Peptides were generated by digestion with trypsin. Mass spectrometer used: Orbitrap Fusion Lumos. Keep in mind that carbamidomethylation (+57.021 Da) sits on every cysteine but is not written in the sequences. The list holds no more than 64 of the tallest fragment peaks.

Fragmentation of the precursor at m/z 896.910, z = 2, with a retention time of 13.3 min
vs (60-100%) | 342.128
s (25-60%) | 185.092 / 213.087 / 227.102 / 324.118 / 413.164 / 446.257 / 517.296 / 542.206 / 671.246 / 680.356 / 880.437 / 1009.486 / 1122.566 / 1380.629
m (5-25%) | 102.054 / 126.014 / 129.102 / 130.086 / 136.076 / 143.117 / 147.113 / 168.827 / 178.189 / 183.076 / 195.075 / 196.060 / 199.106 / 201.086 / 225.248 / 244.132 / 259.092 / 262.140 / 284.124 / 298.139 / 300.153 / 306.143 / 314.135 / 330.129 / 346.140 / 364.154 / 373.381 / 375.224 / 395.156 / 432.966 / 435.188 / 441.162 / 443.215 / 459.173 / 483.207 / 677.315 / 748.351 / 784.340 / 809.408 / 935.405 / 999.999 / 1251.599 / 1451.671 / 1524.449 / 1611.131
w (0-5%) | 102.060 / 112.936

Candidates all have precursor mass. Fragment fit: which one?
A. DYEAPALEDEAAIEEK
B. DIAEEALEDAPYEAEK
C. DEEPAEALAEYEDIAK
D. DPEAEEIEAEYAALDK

Best fit: D

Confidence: confident
Labelled peaks:
- Imm-E, 102.05
- y1-H2O+, 129.10
- y1-NH3+, 130.09
- Imm-Y, 136.08
- y1+, 147.11
- EA-H2O internal, 183.08
- a2+, 185.09
- b2-H2O+, 195.08
- PE-CO internal, 199.11
- EA internal, 201.09
- b2+, 213.09
- PE internal, 227.10
- y2-H2O+, 244.13
- EE internal, 259.09
- y2+, 262.14
- PEA internal, 298.14
- ALD internal, 300.15
- YAA internal, 306.14
- a3+, 314.14
- b3-H2O+, 324.12
- EAE internal, 330.13
- b3+, 342.13
- y3+, 375.22
- b4-H2O+, 395.16
- b4+, 413.16
- AEYA internal, 435.19
- AEEI internal, 443.22
- y4+, 446.26
- EAEE internal, 459.17
- y5+, 517.30
- b5+, 542.21
- b6+, 671.25
- y6+, 680.36
- b7+, 784.34
- y7+, 809.41
- y8+, 880.44
- y9+, 1009.49
- y10+, 1122.57
- y11+, 1251.60
- y12+, 1380.63
- y13+, 1451.67